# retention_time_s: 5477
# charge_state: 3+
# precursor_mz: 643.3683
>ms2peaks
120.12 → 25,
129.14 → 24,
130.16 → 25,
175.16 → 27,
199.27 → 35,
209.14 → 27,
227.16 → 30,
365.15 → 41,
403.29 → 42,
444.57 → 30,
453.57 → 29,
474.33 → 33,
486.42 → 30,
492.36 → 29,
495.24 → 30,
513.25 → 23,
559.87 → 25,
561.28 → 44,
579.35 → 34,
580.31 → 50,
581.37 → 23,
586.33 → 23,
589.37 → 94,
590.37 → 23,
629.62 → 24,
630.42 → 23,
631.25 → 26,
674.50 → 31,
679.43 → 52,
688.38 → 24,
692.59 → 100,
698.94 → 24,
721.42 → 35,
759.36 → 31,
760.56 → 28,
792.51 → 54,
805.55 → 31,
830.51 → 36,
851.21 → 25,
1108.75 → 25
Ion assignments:
- 120.12: imm F
- 129.14: y1-H2O
- 130.16: y1-NH3
- 209.14: b2
- 365.15: y3
- 403.29: b8^2
- 453.57: b9^2
- 474.33: b5-H2O
- 492.36: b5
- 559.87: b11-H2O^2
- 579.35: b6
- 580.31: y5
- 581.37: y5 iso1
- 679.43: y6
- 692.59: b7
- 792.51: y7
- 805.55: b8
Putative IDs:
1. HAVALSLITTELVTNAFK, confident
Calculated mass: 1927.0779 Da | Error: +2.7 ppm | Intensity explained: 47% | Precursor neutral mass: 1927.083 Da | Residues the ladder does not order: H1-A2, V3-L5, T10-E11, T14-N15, A16-K18

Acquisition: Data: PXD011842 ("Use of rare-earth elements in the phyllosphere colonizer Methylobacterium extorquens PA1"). Species sampled: Methylorubrum extorquens PA1. Sample conditions: strain: PA1; material: bacterial cells. The digest was prepared with trypsin. How were the spectra acquired? On Orbitrap Fusion, using HCD. Fragments were measured at unit resolution, so match them within 0.5 m/z.